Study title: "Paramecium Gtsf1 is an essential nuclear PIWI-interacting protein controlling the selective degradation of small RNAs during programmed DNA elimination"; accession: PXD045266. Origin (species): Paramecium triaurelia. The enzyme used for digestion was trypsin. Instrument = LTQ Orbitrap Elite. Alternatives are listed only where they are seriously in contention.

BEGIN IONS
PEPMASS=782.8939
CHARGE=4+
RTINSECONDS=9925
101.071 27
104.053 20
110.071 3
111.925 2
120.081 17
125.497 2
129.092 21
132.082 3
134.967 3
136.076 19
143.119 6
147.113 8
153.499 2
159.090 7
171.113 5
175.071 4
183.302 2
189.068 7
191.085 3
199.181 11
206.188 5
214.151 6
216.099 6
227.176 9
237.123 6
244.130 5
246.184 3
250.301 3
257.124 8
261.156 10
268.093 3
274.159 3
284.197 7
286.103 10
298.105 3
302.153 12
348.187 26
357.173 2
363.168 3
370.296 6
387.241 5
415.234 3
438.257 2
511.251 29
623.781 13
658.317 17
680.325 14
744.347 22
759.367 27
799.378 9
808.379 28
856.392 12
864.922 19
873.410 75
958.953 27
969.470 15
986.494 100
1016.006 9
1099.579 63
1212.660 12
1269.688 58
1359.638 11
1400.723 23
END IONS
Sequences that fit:
* KEEQFHFNADIQQLMGLIINTFYSNK (high)
Modified residues: none; Formula: C142H214N36O42S; Matched intensity: 87%; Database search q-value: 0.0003; Observed mass: 3127.546 Da
What each peak is:
* 101.07 = imm Q
* 104.05 = imm M
* 110.07 = imm H
* 120.08 = imm F
* 136.08 = imm Y
* 143.12 = internal GL-CO
* 147.11 = y_1
* 171.11 = internal GL
* 189.07 = internal MG
* 199.18 = internal LI-CO
* 216.10 = internal NT
* 227.18 = internal LI
* 244.13 = y_2-NH3
* 257.12 = internal QQ
* 261.16 = y_2
* 284.20 = internal GLI
* 302.15 = internal LMG
* 348.19 = y_3
* 363.17 = internal NTF
* 511.25 = y_4
* 623.78 = b_10++
* 658.32 = y_5
* 680.33 = b_11++
* 744.35 = b_12++
* 759.37 = y_6
* 799.38 = b_6
* 808.38 = b_13++
* 856.39 = y_7-NH3
* 864.92 = b_14++
* 873.41 = y_7
* 958.95 = b_16++
* 969.47 = y_8-NH3
* 986.49 = y_8
* 1099.58 = y_9
* 1212.66 = y_10
* 1269.69 = y_11
* 1359.64 = b_11
* 1400.72 = y_12